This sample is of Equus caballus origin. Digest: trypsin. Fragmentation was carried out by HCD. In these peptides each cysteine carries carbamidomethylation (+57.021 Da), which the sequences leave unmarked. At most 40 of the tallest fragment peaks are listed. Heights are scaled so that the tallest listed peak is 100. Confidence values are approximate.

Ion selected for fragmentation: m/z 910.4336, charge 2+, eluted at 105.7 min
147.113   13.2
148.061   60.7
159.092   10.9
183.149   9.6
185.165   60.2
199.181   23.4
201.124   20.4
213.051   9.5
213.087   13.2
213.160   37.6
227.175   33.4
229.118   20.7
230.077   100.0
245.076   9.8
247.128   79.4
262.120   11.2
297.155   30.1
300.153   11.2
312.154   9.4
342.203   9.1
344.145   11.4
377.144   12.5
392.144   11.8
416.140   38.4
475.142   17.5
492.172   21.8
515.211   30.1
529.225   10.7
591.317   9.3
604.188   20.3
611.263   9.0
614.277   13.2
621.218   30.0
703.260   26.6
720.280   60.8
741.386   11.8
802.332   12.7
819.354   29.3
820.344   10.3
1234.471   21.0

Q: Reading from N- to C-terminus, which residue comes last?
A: E, glutamate.

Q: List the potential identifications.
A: DNFDEVVNDADIILVE [confident]

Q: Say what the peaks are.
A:
148.061,y1
247.128,y2
230.077,b2
377.144,b3
492.172,b4
621.218,b5
720.280,b6
819.354,b7
1234.471,b11
229.118,y2-H2O
342.203,y3-H2O
213.051,b2-NH3
475.142,b4-NH3
604.188,b5-NH3
703.260,b6-NH3
802.332,b7-NH3
185.165,int. LV-CO
199.181,int. II-CO
213.160,int. LV
227.175,int. II
245.076,int. DE
262.120,int. NF
300.153,int. ADI
344.145,int. DEV
392.144,int. FDE
416.140,int. NDAD

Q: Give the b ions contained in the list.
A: b2, b3, b4, b5, b6, b7 and b11.

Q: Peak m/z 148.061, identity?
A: The signal at m/z 148.061 is annotated y1: the last residue (E), charge 1+.